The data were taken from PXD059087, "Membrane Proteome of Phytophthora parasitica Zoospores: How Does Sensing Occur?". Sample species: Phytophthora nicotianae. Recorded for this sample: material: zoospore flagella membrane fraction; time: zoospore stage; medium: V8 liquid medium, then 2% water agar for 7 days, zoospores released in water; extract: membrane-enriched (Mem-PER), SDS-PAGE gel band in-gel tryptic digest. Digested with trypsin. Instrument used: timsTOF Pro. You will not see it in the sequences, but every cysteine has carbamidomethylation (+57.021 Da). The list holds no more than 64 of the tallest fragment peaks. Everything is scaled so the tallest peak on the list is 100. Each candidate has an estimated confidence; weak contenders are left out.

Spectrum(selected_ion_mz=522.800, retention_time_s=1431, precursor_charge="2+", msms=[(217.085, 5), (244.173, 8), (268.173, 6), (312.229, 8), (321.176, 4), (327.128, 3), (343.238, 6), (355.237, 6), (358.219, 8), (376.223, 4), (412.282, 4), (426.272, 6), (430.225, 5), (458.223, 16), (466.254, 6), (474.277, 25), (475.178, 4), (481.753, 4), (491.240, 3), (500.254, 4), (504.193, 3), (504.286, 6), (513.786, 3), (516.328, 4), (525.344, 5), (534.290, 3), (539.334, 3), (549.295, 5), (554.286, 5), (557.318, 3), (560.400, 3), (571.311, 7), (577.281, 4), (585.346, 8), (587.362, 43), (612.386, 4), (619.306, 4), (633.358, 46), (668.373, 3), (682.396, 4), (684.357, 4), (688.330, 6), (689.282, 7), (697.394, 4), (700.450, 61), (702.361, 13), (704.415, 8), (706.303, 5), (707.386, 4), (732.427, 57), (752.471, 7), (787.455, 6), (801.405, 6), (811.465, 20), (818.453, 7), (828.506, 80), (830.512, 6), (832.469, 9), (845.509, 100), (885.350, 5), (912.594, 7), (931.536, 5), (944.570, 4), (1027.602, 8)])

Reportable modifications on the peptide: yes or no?
No, none.

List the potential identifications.
SEQLIMVPK
ID confidence: 90%

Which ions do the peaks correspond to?
y7 (828.506); y6 (700.450); y5 (587.362); y4 (474.277); y7-NH3 (811.465); b4 (458.223); b6 (702.361); internal LIM (358.219); b5 (571.311); y3 (343.238); b7 (801.405); internal QLI (355.237); b5-NH3 (554.286); b2 (217.085); parent-H2O^2 (513.786); b3-H2O (327.128)
Probable co-eluting peptide: VVLVVNVSSK, 2+, precursor 522.33. Ions: b3 (312.229); y3 (321.176); y5 (534.290); y6 (633.358); y7 (732.427); y8 (845.509)